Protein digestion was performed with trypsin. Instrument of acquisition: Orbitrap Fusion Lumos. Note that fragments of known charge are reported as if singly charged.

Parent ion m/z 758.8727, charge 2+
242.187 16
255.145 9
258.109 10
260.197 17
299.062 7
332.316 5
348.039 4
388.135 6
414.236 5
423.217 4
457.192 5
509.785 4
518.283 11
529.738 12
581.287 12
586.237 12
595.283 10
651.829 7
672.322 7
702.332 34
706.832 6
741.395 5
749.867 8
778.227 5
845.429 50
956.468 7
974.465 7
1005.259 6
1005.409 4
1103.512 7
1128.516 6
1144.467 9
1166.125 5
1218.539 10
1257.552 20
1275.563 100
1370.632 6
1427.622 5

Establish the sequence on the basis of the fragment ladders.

The uncharged mass of the precursor at m/z 758.8727 (2+) is 1515.731 Da.

Series: y; read from: C-terminus; start: water plus a proton (19.018):
y2 260.197: +241.179 = a gap, perhaps K + L/I
y4 518.283: +258.086 = tentatively E + E
y ion 845.429: +327.146 = an unresolved gap
y ion 974.465: +129.036 = E
y ion 1103.512: +129.047 = E
y ion 1218.539: +115.027 = D
y ion 1275.563: +57.024 = G
Beyond the last y ion, up to the whole peptide (MH+): 241.18 = a gap, perhaps K + L/I

b ions, from the N-terminus, starting at a proton (1.007):
b2 242.187: +241.180 = a gap, perhaps K + L/I
b4 414.236: +172.049 = a gap, perhaps D + G
b6 672.322: +258.086 = tentatively E + E
b ion 1128.516: +456.194 = an unresolved gap
b ion 1257.552: +129.036 = E
b ion 1370.632: +113.080 = L/I
Beyond the last b ion, up to the whole peptide (MH+, less water): 128.10 = K

From b 1128.516, y 518.283 and the neutral mass: 129.05 = E

That gives (241.180 Da)GDEE(327.146 Da)EELK; these steps do not settle the rest. Read L as L or I.

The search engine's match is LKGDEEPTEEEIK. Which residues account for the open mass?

241.180: LK, 241.179 by calculation
327.146: PTE, 327.143 by calculation
The peptide's calculated mass is 1515.730 Da.

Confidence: firm, 99%
Fragment annotation:
242.187,b2+
260.197,y2+
388.135,internal EEE
414.236,b4+
423.217,y7++
457.192,internal EEPT
518.283,y4+
586.237,internal PTEEE
672.322,b6+
702.332,y12++
749.867,p-H2O++
845.429,y7+
956.468,y8-H2O+
974.465,y8+
1103.512,y9+
1128.516,b10+
1218.539,y10+
1257.552,b11+
1275.563,y11+
1370.632,b12+